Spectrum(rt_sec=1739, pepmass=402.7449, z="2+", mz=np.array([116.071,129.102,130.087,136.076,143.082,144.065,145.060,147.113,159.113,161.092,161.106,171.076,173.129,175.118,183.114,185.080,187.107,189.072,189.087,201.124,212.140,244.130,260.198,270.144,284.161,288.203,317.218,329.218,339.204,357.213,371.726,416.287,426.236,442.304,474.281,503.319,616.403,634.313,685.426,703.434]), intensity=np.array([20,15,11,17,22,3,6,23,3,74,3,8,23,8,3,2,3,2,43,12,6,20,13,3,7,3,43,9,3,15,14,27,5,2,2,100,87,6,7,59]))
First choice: TSISVGLK 99%
Mods: none | Elemental formula: C35H65N9O12 | Intensity explained: 81% | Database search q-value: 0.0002 | Measured neutral mass: 803.475 Da
Assignments:
| m/z | ion |
|---|---|
| 147.113 | y1 |
| 260.198 | y2 |
| 317.218 | y3 |
| 416.287 | y4 |
| 503.319 | y5 |
| 616.403 | y6 |
| 703.434 | y7 |
| 189.087 | b2 |
| 129.102 | y1-18 |
| 130.087 | y1-17 |
| 685.426 | y7-18 |
| 171.076 | b2-18 |
| 284.161 | b3-18 |
| 161.092 | a2 |
| 159.113 | int(SV-28) |
| 173.129 | int(SI-28) |
| 183.114 | int(SI-18) |
| 187.107 | int(SV) |
| 201.124 | int(SI) |
| 244.130 | int(SVG) |
| 357.213 | int(ISVG) |

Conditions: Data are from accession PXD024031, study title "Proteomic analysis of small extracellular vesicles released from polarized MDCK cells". This sample is of Canis lupus familiaris origin. Conditions of this sample: strain: MDCK; material: small extracellular vesicles (100,000 g pellet) from conditioned medium; medium: culture medium without fetal bovine serum. Proteins were subjected to digestion with trypsin. Source instrument: Q Exactive.